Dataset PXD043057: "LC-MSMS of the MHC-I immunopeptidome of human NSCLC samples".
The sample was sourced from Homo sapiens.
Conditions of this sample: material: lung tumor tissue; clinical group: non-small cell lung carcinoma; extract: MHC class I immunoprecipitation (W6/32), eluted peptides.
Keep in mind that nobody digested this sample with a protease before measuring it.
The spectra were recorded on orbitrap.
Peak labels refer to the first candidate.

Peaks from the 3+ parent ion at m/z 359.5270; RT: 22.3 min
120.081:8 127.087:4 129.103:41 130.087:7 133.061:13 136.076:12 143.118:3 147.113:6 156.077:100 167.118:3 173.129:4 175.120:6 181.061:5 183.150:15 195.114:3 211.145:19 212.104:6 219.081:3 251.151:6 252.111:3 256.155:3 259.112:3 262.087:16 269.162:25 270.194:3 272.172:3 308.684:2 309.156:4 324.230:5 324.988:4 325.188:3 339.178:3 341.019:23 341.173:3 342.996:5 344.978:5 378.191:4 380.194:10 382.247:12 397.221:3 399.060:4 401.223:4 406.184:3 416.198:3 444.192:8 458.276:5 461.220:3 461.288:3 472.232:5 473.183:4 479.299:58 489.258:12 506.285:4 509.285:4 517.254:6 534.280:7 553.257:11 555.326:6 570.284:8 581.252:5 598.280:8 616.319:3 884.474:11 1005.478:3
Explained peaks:
mz,ion
156.077,y1 +H
269.162,y2 +L
382.247,y3 +L
479.299,y4 +P
308.684,y5^2 +H
401.223,y7^2 +AN
461.220,b4
598.280,b5 +H
251.151,y2-H2O
461.288,y4-H2O
884.474,y8-CH4SO
259.112,b2-NH3
397.221,b4-CH4SO
444.192,b4-NH3
534.280,b5-CH4SO
581.252,b5-NH3
570.284,a5
324.230,int PLL
Best match: KM[+15.9949]ANHPLLH
Conf.: 0.99
Modified residues: oxidation on M2
Formula: C47H77N15O12S
Theoretical neutral mass: 1075.5597 Da
Intensity explained: 45%
Cleavages seen: 6 of 8
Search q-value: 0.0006
Source protein: SWI/SNF-related matrix-associated actin-dependent regulator of chromatin subfamily A containing DEAD/H box 1 (SMARCAD1, Q9H4L7)
Residues: 780-788
Protein's organism: Homo sapiens
Precursor neutral mass: 1075.559 Da
Residues the ladder does not order: K1-M2, A3-N4